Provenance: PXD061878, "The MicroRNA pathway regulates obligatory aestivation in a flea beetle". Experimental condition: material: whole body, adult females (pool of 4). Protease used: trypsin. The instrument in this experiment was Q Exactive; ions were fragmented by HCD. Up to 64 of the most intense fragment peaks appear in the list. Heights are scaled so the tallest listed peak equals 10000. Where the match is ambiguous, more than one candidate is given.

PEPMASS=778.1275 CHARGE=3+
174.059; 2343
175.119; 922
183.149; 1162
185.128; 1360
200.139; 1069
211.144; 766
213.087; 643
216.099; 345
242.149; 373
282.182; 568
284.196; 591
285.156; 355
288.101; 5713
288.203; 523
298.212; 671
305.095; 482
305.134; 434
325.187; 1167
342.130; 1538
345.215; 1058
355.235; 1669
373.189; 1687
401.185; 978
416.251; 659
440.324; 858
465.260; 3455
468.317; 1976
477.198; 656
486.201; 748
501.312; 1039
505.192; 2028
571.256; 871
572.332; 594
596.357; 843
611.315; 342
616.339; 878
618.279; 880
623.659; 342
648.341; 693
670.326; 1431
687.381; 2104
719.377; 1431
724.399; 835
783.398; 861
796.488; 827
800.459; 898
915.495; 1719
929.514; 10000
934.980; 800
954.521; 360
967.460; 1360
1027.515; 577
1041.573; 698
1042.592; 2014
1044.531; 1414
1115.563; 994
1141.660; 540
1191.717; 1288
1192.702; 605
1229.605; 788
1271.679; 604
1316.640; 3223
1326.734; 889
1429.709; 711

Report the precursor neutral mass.
From (m/z − 1.00728) × 3 we get 2331.361 Da.

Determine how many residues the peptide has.
Residue count: 22.

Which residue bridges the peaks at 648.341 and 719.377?
The spacing comes out at 71.036. That corresponds to alanine (A), residue mass 71.037.

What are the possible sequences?
ALIGIITNPINAVIPIAC[Carbamidomethyl]EVLK (confidence 99%)

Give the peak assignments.
- 648.34: y5
- 719.38: y6
- 929.51: y8
- 465.26: y8^2
- 1042.59: y9
- 1141.66: y10
- 1326.73: y12
- 185.13: b2
- 298.21: b3
- 355.24: b4
- 468.32: b5
- 796.49: b8
- 1191.72: b12
- 440.32: a5
- 282.18: int PIA
- 284.20: int LIG
- 285.16: int NAV
- 325.19: int NPI
- 571.26: int PIAC[Carbamidomethyl]E
- 670.33: int PIAC[Carbamidomethyl]EV